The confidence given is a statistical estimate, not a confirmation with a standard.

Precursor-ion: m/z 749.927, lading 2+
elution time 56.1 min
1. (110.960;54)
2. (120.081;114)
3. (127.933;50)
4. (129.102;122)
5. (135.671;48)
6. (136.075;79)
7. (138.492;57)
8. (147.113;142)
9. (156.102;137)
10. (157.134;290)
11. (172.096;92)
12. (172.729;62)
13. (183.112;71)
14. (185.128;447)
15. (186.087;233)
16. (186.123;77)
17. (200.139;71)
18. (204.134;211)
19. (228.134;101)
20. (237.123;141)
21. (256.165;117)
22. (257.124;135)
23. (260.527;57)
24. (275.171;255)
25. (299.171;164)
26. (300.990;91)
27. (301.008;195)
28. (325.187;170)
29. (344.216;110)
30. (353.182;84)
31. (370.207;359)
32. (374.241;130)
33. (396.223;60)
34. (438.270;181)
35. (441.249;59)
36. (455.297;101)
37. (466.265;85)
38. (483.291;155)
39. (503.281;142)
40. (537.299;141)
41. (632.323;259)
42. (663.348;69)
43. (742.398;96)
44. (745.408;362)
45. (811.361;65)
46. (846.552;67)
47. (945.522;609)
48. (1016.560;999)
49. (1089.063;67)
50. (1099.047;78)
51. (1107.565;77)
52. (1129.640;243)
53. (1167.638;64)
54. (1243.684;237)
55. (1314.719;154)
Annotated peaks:
m/z 129.102: y1-H2O
m/z 147.113: y1
m/z 157.134: a2
m/z 185.128: b2
m/z 186.087: AN internal
m/z 186.123: y2-H2O
m/z 200.139: NL-CO internal
m/z 204.134: y2
m/z 228.134: NL internal
m/z 256.165: b3
m/z 257.124: AAN internal
m/z 275.171: y3
m/z 299.171: ANL internal
m/z 353.182: b4-NH3
m/z 370.207: b4
m/z 374.241: y4
m/z 455.297: a5
m/z 466.265: b5-NH3
m/z 483.291: b5
m/z 503.281: y5
m/z 537.299: b6-NH3
m/z 632.323: y6
m/z 745.408: y7
m/z 945.522: y8
m/z 1016.560: y9
m/z 1129.640: y10
m/z 1243.684: y11
m/z 1314.719: y12
Interpretation: LAANLAK(+72.02)LEEVAGK [90%]
Modified residues: lactylation on K7
Backbone bonds with an ion: 12 of 13
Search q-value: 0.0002

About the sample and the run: Sample origin: Frankliniella sp. BIOUG14947-G11. Recorded for this sample: material: whole insect; extract: anti-lactyllysine immunoaffinity enrichment. Digestion was done with trypsin. These are HCD spectra acquired on Q Exactive HF.